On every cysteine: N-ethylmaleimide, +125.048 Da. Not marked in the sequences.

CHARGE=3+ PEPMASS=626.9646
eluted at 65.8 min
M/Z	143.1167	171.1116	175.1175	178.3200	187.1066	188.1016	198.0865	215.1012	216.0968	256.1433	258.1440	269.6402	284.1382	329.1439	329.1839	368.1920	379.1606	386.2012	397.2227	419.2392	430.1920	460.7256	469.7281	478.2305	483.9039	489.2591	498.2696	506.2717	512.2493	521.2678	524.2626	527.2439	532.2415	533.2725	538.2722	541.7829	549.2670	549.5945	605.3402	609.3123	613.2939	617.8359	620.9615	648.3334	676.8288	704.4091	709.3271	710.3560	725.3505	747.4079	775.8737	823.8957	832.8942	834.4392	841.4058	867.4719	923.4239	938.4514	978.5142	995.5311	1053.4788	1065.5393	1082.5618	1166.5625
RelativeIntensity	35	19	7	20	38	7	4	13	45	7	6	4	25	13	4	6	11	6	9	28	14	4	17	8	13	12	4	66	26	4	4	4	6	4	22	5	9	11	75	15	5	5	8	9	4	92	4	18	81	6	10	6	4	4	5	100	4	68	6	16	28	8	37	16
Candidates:
1. DVNTPWLDPMTAPHER	0.99
PTMs: none | Elemental formula: C82H123N23O26S | Calculated monoisotopic mass: 1877.8730 Da | Matched intensity: 38% | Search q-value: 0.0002
Peak assignments:
175.1175	y1 +R
538.2722	y4 +PHE
269.6402	y4^2
609.3123	y5 +A
710.3560	y6 +T
841.4058	y7 +M
938.4514	y8 +P
469.7281	y8^2
1053.4788	y9 +D
1166.5625	y10 +L
676.8288	y11^2 +W
725.3505	y12^2 +P
775.8737	y13^2 +T
832.8942	y14^2 +N
215.1012	b2 +DV
329.1439	b3 +N
430.1920	b4 +T
527.2439	b5 +P
460.7256	y8-H2O^2
823.8957	y14-H2O^2
923.4239	b8-H2O
187.1066	a2
620.9615	p-H2O^3
397.2227	internal-PWL
498.2696	internal-TPWL
512.2493	internal-PWLD
Further peaks fit a co-eluting peptide: GISQYVVSPFR (2+), giving b2 171.1116, b3 258.1440, b4 386.2012, y3 419.2392, y4 506.2717, b5 549.2670, y5 605.3402, b6 648.3334, y6 704.4091, b7 747.4079, b8 834.4392, y7 867.4719, y8 995.5311, y9 1082.5618

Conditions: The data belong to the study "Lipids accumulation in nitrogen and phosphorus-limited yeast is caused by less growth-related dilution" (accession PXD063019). Organisms in this study: Yarrowia lipolytica and Rhodotorula toruloides. Conditions of this sample: strain: IFO0880; material: cells; method: label-free data-dependent acquisition, Orbitrap Fusion Lumos. Digestion: trypsin. Fragmentation type: HCD.